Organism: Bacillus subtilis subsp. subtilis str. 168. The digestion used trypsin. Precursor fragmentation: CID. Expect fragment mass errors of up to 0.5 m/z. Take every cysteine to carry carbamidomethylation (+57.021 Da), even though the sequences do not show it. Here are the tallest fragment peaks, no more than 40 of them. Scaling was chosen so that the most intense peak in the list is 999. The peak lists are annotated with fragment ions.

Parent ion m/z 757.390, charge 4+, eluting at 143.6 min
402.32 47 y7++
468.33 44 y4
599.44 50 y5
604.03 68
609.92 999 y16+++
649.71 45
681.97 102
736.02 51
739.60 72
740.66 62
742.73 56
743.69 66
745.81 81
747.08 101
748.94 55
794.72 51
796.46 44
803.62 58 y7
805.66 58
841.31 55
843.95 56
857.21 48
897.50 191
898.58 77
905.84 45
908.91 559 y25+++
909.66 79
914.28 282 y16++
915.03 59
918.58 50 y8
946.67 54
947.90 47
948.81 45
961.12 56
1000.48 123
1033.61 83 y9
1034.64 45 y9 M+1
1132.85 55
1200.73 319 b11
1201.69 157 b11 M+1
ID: [Carbamyl]-FLPSIAGKLDDPRVDVQVDDGFMHIAK
Confidence: unlikely
Precursor neutral mass: 3025.531 Da